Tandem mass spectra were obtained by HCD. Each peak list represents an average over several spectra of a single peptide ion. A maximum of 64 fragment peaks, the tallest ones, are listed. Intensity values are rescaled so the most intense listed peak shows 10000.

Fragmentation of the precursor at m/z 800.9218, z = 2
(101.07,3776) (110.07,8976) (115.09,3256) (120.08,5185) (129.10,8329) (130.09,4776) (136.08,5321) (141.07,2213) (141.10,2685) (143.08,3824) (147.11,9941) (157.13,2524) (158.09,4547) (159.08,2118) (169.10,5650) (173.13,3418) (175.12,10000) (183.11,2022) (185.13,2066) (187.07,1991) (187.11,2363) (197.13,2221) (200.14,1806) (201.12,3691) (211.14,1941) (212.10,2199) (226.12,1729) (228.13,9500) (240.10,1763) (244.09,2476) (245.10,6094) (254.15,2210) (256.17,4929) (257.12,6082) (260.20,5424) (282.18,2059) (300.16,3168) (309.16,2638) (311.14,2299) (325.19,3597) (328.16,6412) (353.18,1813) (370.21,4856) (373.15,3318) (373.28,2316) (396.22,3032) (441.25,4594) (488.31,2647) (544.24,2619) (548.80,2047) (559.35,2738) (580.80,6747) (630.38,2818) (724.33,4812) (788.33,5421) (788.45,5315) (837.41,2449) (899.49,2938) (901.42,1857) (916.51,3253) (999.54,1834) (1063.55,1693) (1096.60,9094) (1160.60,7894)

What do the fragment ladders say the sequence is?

A precursor at m/z 800.9218 with charge 2+ means a neutral mass of 1599.829 Da.

y series from the C-terminal end, starting value H2O + H+ (19.018):
y1 147.11: +128.09 = K
y2 260.20: +113.09 = L/I
y3 373.28: +113.08 = L/I
y4 488.31: +115.03 = D
y5 559.35: +71.04 = A
y6 630.38: +71.03 = A
y8 788.45: +158.07 = perhaps A + S, or G + T (order unknown)
y9 916.51: +128.06 = Q
y10 1063.55: +147.04 = M(+15.99)
y11 1160.60: +97.05 = P
Step from the last y ion to MH+: 440.24 = a gap, left open

From a start of one proton (1.007), the b ions read from the N-terminal end:
b2 143.08: +142.07 = maybe A + A
b3 256.17: +113.09 = L/I
b4 370.21: +114.04 = N
b5 441.25: +71.04 = A

That gives <142.07>LNAPM[Oxidation]Q<158.07>AADLLK; these steps do not settle the rest. I and L are not distinguished.

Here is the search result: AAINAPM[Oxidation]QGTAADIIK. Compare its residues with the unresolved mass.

Gap 142.07 -> AA (142.074)
Gap 158.07 -> GT (158.069)
Peptide mass: 1599.829 Da (calculated).

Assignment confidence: near certain
Fragment assignments: {"Imm-Q": 101.07, "a2": 115.09, "y1-18": 129.10, "y1-17": 130.09, "b2": 143.08, "y1": 147.11, "b3": 256.17, "y2": 260.20, "int ADI": 300.16, "b4-17": 353.18, "b4": 370.21, "int PM[Oxidation]Q": 373.15, "y3": 373.28, "int INAP": 396.22, "b5": 441.25, "y4": 488.31, "y11-64^2": 548.80, "y5": 559.35, "y11^2": 580.80, "y6": 630.38, "y8": 788.45, "y9-17": 899.49, "y9": 916.51, "y10-64": 999.54, "y10": 1063.55, "y11-64": 1096.60, "y11": 1160.60}